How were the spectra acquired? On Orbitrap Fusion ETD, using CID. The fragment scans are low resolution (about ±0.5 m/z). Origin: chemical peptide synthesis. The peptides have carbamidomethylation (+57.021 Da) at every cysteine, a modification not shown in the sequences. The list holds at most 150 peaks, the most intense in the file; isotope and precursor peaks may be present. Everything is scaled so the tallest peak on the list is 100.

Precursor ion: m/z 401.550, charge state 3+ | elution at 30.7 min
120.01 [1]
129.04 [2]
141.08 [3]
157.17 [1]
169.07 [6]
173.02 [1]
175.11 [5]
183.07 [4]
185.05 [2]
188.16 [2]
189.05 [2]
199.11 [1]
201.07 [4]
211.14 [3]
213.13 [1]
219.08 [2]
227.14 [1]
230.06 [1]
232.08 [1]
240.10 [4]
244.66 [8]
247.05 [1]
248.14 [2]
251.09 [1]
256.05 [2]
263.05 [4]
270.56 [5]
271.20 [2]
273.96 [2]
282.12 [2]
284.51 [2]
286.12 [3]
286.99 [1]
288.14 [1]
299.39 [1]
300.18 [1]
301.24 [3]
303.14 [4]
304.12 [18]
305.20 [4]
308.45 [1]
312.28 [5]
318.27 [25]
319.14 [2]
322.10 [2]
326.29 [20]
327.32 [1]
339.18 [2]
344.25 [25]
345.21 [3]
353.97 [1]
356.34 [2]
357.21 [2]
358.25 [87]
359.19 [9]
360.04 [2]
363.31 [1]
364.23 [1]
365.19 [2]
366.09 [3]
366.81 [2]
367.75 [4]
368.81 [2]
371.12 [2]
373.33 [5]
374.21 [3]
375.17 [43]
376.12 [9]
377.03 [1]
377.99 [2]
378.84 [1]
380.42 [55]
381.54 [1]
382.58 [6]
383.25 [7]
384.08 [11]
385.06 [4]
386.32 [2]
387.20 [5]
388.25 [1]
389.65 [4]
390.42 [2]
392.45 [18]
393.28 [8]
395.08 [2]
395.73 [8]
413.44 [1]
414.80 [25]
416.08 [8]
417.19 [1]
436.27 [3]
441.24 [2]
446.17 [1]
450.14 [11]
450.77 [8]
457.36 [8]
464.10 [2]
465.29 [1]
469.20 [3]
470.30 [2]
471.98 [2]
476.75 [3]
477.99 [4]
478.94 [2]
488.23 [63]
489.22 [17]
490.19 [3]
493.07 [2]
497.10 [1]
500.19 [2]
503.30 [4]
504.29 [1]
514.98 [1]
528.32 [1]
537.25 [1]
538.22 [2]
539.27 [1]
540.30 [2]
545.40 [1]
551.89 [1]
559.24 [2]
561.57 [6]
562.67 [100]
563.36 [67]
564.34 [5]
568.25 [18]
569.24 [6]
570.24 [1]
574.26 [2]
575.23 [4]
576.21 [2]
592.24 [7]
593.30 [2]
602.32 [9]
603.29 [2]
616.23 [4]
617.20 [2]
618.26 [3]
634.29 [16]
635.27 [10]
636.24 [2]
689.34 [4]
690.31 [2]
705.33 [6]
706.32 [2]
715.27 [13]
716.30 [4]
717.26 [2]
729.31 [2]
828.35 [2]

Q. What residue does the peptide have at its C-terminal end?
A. Arginine (R)

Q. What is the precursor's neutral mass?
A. Mass (neutral) 1201.628 Da, computed as (m/z − 1.00728) × 3.

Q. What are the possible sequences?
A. IHAFVM[Oxidation]LAER (prob. 99%)

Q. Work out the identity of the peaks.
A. 175.11 y1; 304.12 y2; 375.17 y3; 488.23 y4; 244.66 y4^2; 318.27 y5^2; 476.75 y8^2; 469.20 b4; 568.25 b5; 715.27 b6; 358.25 b6^2; 414.80 b7^2; 450.14 b8^2; 286.12 y2-18; 395.73 prec-18^3; 376.12 y3 M+1; 489.22 y4 M+1; 569.24 b5 M+1

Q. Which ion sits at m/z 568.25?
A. The identity of the m/z 568.25 peak is b5: the first 5 residues (IHAFV), charge 1+.

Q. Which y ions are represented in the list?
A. y1, y2, y3, y4, y5 and y8.

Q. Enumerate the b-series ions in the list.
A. b4, b5, b6, b7 and b8.